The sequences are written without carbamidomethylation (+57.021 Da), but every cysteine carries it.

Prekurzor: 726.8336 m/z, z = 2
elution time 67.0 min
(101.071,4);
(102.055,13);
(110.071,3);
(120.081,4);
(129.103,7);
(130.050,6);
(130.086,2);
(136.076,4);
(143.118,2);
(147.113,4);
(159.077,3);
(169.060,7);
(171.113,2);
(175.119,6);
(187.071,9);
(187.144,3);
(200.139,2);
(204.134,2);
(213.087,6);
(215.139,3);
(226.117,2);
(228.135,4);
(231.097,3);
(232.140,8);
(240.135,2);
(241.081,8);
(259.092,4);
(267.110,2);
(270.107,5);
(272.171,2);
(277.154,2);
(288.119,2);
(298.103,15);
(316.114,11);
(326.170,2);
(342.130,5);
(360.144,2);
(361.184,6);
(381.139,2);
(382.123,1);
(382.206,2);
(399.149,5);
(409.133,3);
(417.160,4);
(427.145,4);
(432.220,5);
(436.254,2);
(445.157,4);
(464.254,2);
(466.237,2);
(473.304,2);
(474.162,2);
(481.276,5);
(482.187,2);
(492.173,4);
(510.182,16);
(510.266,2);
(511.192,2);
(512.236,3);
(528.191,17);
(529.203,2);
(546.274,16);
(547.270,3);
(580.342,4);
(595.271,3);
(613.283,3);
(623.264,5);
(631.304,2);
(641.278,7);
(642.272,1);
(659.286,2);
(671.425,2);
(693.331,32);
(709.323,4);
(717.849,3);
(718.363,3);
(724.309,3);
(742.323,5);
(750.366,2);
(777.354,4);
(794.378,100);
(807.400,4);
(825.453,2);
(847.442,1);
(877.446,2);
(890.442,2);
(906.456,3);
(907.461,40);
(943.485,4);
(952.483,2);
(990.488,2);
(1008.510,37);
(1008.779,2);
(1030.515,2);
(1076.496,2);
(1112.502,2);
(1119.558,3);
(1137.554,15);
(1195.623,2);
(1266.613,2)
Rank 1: EGEETITFNAEGR - 0.99
Formula: C60H93N17O25
Precursor mass error: -0.1 ppm
Explained intensity: 65%
Bond coverage: 10 of 12
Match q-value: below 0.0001
Precursor neutral mass: 1451.653 Da
Order taken from the database: E1-G2, F8-N9
Labelled peaks:
mz,ion
175.12,y1+ +R
232.14,y2+ +G
361.18,y3+ +E
432.22,y4+ +A
693.33,y6+ +FN
794.38,y7+ +T
907.46,y8+ +I
1008.51,y9+ +T
1137.55,y10+ +E
187.07,b2+ +EG
316.11,b3+ +E
445.16,b4+ +E
659.29,b6+ +TI
777.35,y7-NH3+
890.44,y8-NH3+
169.06,b2-H2O+
298.10,b3-H2O+
427.15,b4-H2O+
528.19,b5-H2O+
641.28,b6-H2O+
742.32,b7-H2O+
102.06,a1+
159.08,a2+
288.12,a3+
417.16,a4+
187.14,internal TI-CO
213.09,internal ET-H2O
215.14,internal TI
231.10,internal ET
241.08,internal EE-H2O
259.09,internal EE
120.08,Imm-F

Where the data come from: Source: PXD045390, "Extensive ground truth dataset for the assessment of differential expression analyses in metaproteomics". The digesting enzyme was trypsin. Fragmentation was carried out by HCD, with Orbitrap Exploris 480 as the instrument.